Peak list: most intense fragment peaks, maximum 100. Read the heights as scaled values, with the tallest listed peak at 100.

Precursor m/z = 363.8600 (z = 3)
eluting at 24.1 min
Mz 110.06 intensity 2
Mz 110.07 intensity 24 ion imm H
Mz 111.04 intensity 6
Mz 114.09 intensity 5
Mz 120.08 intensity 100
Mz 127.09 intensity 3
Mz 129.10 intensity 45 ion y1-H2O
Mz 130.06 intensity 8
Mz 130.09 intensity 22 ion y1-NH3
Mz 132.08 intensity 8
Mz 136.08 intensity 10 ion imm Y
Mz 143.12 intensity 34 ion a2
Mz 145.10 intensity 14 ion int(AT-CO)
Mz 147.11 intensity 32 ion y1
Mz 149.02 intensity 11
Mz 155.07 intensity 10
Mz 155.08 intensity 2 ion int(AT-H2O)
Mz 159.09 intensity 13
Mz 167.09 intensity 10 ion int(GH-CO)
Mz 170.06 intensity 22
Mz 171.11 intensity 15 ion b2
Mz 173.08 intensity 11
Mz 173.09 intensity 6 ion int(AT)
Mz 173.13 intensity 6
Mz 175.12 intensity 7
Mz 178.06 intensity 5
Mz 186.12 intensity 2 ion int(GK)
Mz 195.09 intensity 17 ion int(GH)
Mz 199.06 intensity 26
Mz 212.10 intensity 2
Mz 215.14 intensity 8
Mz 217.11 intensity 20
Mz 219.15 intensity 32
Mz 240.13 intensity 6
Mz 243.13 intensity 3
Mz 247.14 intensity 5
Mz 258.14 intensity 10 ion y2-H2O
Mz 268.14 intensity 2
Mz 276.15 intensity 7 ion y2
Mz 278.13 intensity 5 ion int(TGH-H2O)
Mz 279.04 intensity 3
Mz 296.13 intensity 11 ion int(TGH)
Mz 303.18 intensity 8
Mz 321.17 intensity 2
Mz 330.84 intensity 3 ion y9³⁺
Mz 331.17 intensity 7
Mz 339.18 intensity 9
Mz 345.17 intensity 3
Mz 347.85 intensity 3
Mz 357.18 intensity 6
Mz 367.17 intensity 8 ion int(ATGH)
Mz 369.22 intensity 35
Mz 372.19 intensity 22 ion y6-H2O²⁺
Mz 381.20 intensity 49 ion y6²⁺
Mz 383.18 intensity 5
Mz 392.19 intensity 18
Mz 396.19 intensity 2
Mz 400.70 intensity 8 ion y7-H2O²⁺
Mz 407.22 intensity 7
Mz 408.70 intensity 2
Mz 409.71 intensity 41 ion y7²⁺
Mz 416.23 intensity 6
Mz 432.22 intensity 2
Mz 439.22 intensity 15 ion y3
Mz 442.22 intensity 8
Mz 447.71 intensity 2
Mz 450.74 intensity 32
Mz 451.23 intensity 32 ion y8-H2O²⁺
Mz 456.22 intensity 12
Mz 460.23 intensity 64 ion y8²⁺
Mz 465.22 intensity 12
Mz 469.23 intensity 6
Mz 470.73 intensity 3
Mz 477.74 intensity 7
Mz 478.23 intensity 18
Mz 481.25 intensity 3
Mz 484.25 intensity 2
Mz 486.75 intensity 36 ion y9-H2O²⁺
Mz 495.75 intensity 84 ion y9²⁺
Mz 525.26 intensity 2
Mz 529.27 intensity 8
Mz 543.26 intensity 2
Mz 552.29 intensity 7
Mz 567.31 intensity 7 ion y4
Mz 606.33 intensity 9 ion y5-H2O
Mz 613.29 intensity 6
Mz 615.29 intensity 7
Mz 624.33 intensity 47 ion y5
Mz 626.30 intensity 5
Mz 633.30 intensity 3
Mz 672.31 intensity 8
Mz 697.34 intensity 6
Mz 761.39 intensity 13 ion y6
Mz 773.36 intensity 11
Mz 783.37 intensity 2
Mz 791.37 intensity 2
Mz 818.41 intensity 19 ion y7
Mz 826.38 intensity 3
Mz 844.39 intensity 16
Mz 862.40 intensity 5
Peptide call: VATGHGKYEK [near certain]
Formula: C48H76N14O15
Theoretical neutral mass: 1088.5615 Da
Precursor mass error: -3.0 ppm
Matched intensity: 53%
Backbone bonds with an ion: 9 of 9
Protein: Lymphocyte-specific protein 1 (LSP1, P33241)

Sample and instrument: Source species: Homo sapiens. The experiment used HCD for fragmentation.